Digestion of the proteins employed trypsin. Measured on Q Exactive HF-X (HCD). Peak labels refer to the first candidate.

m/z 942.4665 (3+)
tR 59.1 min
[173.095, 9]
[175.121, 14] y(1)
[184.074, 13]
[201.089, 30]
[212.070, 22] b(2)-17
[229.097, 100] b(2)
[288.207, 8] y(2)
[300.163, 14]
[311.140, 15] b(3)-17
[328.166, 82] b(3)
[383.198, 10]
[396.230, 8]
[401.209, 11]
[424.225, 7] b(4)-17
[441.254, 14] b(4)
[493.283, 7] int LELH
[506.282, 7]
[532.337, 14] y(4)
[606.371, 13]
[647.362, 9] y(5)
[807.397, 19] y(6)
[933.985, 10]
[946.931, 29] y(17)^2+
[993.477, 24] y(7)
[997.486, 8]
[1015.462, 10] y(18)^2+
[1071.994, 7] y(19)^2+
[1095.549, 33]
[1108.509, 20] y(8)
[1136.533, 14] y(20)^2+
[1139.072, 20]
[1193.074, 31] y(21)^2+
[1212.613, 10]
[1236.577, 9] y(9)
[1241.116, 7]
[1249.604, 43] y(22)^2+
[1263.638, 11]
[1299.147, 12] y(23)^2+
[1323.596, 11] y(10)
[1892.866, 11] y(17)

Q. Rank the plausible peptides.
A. NNVLLELHPGAGGTESQDWC[Carbamidomethyl]DMLLR
Probability correct: 0.99

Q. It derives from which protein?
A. Peptide chain release factor 2 (prfB, A0A291BYI4, Brochothrix thermosphacta), residues 118 to 142.

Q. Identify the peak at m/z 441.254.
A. The annotation at m/z 441.254 is b(4), which stands for the first 4 residues (NNVL), charge 1+.

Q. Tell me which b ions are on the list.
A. b2, b3 and b4.

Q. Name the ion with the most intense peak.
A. The peak at m/z 229.097 belongs to b(2), i.e. the first 2 residues (NN), charge 1+.